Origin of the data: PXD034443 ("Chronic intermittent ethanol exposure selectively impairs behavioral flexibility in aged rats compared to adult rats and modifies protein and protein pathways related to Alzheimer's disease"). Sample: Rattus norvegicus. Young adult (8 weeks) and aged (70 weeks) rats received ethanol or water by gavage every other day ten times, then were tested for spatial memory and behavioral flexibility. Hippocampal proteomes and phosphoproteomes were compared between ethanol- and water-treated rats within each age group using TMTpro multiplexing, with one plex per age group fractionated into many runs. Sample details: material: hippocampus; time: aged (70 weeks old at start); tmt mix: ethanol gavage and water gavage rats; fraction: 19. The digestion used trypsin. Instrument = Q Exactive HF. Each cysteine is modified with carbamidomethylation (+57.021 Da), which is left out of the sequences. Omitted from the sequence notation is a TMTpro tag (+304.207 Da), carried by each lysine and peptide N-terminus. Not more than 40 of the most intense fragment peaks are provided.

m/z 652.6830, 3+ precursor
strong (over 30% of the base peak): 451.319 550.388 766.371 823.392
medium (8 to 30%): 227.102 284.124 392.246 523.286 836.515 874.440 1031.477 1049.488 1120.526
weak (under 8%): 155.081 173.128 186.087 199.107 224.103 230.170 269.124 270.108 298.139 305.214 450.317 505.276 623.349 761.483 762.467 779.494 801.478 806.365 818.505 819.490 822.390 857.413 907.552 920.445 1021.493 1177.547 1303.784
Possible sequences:
1. SMQDGPEAGQTVK 0.99
Mods: only the fixed ones | Formula: C70[13C]14H140N18[15N]4O28S | Error: -0.4 ppm | Protein match: Bis(5'-adenosyl)-triphosphatase (Fhit, Q9JIX3) | Location: 81-93 | Species: Rattus norvegicus | Precursor neutral mass: 1955.027 Da | Specificity: one end was not made by the enzyme
Assigned peaks:
mz,ion
451.319,y(1)
550.388,y(2)
779.494,y(4)
836.515,y(5)
907.552,y(6)
392.246,b(1)
523.286,b(2)
766.371,b(4)
823.392,b(5)
920.445,b(6)
1049.488,b(7)
1120.526,b(8)
1177.547,b(9)
761.483,y(4)-H2O
762.467,y(4)-NH3
818.505,y(5)-H2O
819.490,y(5)-NH3
505.276,b(2)-H2O
806.365,b(5)-NH3
1031.477,b(7)-H2O
623.349,a(3)
1021.493,a(7)
155.081,internal GP
186.087,internal GQ
199.107,internal PE-CO
227.102,internal PE
270.108,internal DGP
284.124,internal GPE
298.139,internal PEA
305.214,cleaved tag